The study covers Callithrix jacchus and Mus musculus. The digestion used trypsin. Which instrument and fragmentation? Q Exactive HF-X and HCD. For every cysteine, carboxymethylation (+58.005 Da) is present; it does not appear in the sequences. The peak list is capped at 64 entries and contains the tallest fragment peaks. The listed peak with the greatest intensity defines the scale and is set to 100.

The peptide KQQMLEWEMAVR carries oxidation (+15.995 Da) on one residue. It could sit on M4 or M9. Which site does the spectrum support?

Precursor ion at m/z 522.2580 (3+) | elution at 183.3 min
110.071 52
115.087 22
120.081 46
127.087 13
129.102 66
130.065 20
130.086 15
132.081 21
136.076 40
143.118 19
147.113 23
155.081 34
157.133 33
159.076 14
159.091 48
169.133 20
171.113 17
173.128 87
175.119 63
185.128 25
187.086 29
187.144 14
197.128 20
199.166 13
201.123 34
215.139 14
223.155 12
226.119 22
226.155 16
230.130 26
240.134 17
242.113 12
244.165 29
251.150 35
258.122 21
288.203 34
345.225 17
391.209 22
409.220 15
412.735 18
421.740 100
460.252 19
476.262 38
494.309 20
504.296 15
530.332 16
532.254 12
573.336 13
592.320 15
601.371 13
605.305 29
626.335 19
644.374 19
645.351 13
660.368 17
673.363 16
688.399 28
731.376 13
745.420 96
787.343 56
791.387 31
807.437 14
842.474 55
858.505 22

Modified at M4: KQQM(ox)LEWEMAVR. The fragment evidence, y_4 at 476.262, y_5 at 605.305 and y_6 at 791.387, agrees with M4 but not with M9.

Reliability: 0.99
Fragment matches:
120.081	b_2-H2O++
159.091	W immonium
175.119	y_1
240.134	b_2-NH3
345.225	y_3
476.262	y_4
532.254	b_4
605.305	y_5
791.387	y_6
Another precursor seems to contribute: SLPGSALELR (2+, m/z 521.80): b_2 201.123, y_2 288.203, y_4 530.332, y_5 601.371, y_6 688.399, y_7 745.420, y_8 842.474